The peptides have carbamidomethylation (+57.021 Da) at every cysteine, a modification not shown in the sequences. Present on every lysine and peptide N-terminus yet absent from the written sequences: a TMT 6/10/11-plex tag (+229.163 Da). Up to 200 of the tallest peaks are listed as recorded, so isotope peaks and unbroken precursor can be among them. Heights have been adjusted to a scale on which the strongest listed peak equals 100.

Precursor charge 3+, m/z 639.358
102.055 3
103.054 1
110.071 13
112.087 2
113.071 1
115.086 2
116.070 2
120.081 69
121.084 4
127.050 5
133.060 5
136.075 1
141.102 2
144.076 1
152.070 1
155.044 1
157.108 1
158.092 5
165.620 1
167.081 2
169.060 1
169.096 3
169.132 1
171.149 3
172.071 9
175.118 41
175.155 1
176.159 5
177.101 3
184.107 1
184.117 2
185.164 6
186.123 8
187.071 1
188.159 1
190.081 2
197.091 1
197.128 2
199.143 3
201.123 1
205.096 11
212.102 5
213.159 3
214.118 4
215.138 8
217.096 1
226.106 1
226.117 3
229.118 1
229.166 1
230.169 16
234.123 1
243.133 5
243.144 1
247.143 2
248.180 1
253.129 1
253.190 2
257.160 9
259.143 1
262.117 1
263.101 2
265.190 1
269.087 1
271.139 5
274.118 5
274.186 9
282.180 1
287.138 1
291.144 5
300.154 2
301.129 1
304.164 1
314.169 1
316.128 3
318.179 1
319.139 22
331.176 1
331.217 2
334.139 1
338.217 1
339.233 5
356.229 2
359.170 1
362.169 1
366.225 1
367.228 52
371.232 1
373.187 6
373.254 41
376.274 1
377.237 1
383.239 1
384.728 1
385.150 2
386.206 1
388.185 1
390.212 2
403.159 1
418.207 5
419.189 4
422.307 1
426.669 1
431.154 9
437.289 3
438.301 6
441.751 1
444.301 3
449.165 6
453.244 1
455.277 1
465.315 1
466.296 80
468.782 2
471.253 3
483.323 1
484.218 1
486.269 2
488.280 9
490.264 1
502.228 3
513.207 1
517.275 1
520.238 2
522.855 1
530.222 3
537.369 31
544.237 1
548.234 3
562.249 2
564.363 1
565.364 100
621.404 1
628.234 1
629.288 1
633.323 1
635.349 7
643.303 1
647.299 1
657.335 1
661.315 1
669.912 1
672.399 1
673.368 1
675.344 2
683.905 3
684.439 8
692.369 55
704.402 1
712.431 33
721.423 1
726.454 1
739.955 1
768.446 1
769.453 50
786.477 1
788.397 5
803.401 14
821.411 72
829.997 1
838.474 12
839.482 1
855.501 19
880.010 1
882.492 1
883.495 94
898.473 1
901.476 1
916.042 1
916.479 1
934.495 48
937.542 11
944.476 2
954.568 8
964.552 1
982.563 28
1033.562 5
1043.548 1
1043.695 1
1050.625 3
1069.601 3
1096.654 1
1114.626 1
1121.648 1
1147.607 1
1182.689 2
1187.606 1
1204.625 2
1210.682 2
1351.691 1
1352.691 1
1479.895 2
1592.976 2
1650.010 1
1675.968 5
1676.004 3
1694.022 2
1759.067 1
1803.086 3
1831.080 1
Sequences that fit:
  HVVFGNVIEGFDVVR - 0.99
Mods: only the fixed ones
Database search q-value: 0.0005
Protein: Peptidyl-prolyl cis-trans isomerase E (NEMVEDRAFT_v1g168774, A7SBW4)
Measured neutral mass: 1915.052 Da
What each peak is: b3 at 565.36; b6 at 883.50; b2 at 466.30; y7 at 821.41; imm. F at 120.08; y6 at 692.37; b1 at 367.23; b5 at 769.45; y8 at 934.50; y3 at 373.25; y1 at 175.12; b4 at 712.43; a3 at 537.37; b7 at 982.56; FGN internal at 319.14; a6 at 855.50; cleaved tag at 230.17; y7-H2O at 803.40; imm. H at 110.07; FG internal at 205.10; GN internal at 172.07; y4 at 488.28; y2-NH3 at 257.16; y2 at 274.19; a4 at 684.44; a7 at 954.57; NV-CO internal at 186.12; IE-CO internal at 215.14; y5 at 635.35; a2 at 438.30; EGFD internal at 449.17; VI-CO internal at 185.16; IE internal at 243.13; GNV internal at 271.14; y1-NH3 at 158.09; a1 at 339.23; y9 at 1033.56; VFGN internal at 418.21; GFDV internal at 419.19; imm. F isotope at 121.08; NV internal at 214.12; FG-CO internal at 177.10; VV internal at 199.14; EGF-H2O internal at 316.13; y4-NH3 at 471.25; VV-CO internal at 171.15; imm. E at 102.06; VI internal at 213.16; y3-NH3 at 356.23; imm. R-NH3 at 112.09; y11 at 1204.63; IEG internal at 300.15; VF internal at 247.14; FD internal at 263.10; y6-NH3 at 675.34; b1++ at 184.12; FDV internal at 362.17; EG internal at 187.07; y1-H2O at 157.11; GN-CO internal at 144.08; y10 at 1147.61; EG-H2O internal at 169.06; b7-H2O at 964.55; DVV internal at 314.17; VFG internal at 304.16; EGF internal at 334.14; y5++ at 318.18; y12 at 1351.69; y8-H2O at 916.48; y11-NH3 at 1187.61

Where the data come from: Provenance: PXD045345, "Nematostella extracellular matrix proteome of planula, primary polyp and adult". Biological source: Nematostella vectensis. Sample details: material: decellularized mesoglea (extracellular matrix). Digestion was done with trypsin. The instrument in this experiment was Q Exactive.